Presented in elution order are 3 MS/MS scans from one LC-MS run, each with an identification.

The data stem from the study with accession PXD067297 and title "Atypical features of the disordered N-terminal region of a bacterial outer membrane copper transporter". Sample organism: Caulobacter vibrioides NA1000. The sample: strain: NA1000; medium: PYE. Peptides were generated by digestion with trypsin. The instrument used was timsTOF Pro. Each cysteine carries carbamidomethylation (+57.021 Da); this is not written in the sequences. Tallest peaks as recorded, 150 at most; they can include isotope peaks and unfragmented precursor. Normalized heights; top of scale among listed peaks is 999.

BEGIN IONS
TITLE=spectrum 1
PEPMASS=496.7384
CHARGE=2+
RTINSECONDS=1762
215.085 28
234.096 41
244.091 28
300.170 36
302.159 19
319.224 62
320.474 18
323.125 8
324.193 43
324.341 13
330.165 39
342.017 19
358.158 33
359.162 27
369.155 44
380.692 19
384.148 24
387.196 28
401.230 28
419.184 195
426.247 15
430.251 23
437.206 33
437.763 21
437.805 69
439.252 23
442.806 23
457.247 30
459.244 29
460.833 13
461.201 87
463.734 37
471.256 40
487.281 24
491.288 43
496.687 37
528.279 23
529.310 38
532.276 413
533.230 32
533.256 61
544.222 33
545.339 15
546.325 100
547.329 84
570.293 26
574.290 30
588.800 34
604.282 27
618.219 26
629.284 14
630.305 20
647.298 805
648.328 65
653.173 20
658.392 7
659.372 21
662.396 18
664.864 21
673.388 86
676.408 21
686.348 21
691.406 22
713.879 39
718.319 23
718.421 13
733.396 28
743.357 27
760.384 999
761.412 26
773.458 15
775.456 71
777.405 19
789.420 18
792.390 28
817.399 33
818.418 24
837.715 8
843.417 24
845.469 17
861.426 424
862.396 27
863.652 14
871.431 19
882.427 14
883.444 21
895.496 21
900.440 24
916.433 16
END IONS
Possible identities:
#1 MTLDIEDR [99%]
Annotation: [(419.184, "y3"), (532.276, "y4"), (647.298, "y5"), (760.384, "y6"), (380.692, "y6 2+"), (861.426, "y7"), (461.201, "b4"), (574.290, "b5"), (629.284, "y5-H2O"), (743.357, "y6-NH3"), (843.417, "y7-H2O"), (215.085, "b2-H2O"), (330.165, "internal-TLD"), (358.158, "internal-DIE")]

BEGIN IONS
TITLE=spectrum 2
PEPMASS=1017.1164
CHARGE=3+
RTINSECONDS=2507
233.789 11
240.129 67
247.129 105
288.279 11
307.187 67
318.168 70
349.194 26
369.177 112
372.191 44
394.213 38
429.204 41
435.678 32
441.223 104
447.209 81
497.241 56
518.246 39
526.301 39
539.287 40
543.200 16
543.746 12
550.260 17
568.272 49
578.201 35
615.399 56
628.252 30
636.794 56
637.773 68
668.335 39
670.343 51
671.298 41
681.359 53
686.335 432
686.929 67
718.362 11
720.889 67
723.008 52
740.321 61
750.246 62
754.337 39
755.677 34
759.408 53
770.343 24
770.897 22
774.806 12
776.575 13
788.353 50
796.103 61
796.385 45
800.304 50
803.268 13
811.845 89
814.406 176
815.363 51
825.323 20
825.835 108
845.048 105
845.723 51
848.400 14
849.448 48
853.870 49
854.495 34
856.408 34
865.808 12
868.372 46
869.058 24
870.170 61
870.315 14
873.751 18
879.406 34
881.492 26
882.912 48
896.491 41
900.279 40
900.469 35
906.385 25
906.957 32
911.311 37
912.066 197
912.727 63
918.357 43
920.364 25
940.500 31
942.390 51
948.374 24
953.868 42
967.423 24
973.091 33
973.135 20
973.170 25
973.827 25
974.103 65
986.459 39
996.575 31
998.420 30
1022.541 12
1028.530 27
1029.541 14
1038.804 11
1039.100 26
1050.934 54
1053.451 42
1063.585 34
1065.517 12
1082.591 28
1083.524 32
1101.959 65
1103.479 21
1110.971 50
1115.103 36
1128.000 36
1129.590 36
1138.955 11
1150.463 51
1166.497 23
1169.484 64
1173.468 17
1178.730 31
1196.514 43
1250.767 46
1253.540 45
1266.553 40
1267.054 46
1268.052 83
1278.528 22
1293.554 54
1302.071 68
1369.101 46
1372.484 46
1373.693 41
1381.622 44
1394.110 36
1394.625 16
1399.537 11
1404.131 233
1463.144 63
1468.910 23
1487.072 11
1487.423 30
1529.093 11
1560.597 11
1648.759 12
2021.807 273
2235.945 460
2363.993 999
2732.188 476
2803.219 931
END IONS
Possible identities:
#1 FVFHNPNETDACGCGESVTIQPAAEALD [90%]
Annotation: [(247.129, "y2"), (318.168, "y3"), (447.209, "y4"), (518.246, "y5"), (686.335, "y7"), (814.406, "y8"), (1028.530, "y10"), (394.213, "b3"), (856.408, "b7"), (543.746, "b9 2+"), (636.794, "b11 2+"), (825.323, "b14 2+"), (918.357, "b16 2+"), (2021.807, "b18"), (2235.945, "b20"), (2363.993, "b21"), (1266.553, "b23 2+"), (1302.071, "b24 2+"), (2732.188, "b25"), (2803.219, "b26"), (429.204, "y4-H2O"), (668.335, "y7-H2O"), (796.385, "y8-H2O"), (1293.554, "b24-NH3 2+"), (369.177, "internal-PAAE"), (1029.541, "y10 M+1"), (1267.054, "b23 2+ M+1")]

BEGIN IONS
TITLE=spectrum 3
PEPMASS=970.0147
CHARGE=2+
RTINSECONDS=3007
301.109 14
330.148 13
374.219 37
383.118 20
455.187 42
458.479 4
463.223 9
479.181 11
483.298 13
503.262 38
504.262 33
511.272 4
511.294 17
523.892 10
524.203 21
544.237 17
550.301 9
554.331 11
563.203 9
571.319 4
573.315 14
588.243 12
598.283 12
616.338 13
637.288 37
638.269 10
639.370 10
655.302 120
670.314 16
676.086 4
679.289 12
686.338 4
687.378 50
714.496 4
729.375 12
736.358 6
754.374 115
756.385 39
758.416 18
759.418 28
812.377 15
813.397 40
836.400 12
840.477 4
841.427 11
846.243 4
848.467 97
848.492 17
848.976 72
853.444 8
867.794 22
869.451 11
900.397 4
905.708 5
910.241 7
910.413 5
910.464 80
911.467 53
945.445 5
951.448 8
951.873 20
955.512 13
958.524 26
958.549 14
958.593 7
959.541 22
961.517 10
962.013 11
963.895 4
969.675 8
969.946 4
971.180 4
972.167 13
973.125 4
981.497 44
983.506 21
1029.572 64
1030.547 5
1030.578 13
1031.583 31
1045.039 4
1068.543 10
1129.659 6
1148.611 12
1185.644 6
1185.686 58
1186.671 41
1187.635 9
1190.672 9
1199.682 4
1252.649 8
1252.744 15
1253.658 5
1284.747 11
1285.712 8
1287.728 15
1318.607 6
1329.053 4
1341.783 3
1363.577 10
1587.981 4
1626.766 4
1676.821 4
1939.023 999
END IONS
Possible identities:
#1 AGDPGGSLVGVASLAAIEGAAR [99%]
Annotation: [(374.219, "y4"), (503.262, "y5"), (616.338, "y6"), (687.378, "y7"), (758.416, "y8"), (958.524, "y10"), (1029.572, "y11"), (1185.644, "y13"), (1284.747, "y14"), (848.467, "y19 2+"), (455.187, "b6"), (655.302, "b8"), (754.374, "b9"), (910.464, "b11"), (981.497, "b12"), (1068.543, "b13"), (1252.649, "b15"), (524.203, "b7-H2O"), (637.288, "b8-H2O"), (736.358, "b9-H2O"), (961.517, "parent-NH3 2+"), (1939.023, "parent"), (911.467, "b11 M+1"), (962.013, "parent-NH3 2+ M+1"), (1030.578, "y11 M+1"), (1253.658, "b15 M+1")]